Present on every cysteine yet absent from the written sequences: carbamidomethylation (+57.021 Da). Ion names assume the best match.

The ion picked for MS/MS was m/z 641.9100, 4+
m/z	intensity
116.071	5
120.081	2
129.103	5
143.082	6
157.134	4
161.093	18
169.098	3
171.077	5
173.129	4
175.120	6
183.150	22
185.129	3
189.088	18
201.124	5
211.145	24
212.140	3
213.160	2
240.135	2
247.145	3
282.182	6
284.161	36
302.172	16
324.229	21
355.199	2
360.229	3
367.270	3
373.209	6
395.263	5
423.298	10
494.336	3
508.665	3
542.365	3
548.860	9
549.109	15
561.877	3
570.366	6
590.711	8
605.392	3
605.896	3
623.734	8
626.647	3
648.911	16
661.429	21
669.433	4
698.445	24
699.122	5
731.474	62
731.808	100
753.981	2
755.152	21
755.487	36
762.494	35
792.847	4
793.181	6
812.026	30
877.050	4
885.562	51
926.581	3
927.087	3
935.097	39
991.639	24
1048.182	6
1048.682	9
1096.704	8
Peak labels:
mz,ion
120.081,Imm-F
157.134,int LA-CO
161.093,a2
169.098,int AP
171.077,b2-H2O
173.129,int SL-CO
175.120,y1
183.150,int PI-CO
185.129,int LA
189.088,b2
201.124,int SL
211.145,int PI
213.160,int IV
247.145,int VF
282.182,int LAP
284.161,b3-H2O
302.172,b3
324.229,int PII
355.199,b4-H2O
360.229,int IVF
373.209,b4
423.298,int PIIV
508.665,y13+++
561.877,y9++
570.366,int PIIVF
590.711,y15+++
605.392,y10++
605.896,y10++ M+1
623.734,y16+++
648.911,y11++
661.429,y17+++
669.433,int PIIVFV
698.445,y12++
699.122,y18+++
731.474,y19+++
731.808,y19+++ M+1
753.981,y13-NH3++
755.152,y20+++
755.487,y20+++ M+1
762.494,y13++
792.847,y21+++
793.181,y21+++ M+1
812.026,y14++
877.050,y15-NH3++
885.562,y15++
926.581,y16-NH3++
927.087,y16-NH3++ M+1
935.097,y16++
991.639,y17++
1048.182,y18++
1048.682,y18++ M+1
1096.704,y19++
Candidates:
1. TSLAPIIVFVKVSSPKVLQRLIR (prob. 99%)
Monoisotopic mass: 2563.5941 Da
Precursor error: +6.5 ppm
Source protein: Voltage-dependent L-type calcium channel subunit beta-3 (CACNB3, P54284)
Residues: 283-305
Order not shown by the fragments: T1-S2, P15-I22

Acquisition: Biological source: Homo sapiens. Cleavage enzyme: trypsin. Which fragmentation method? HCD.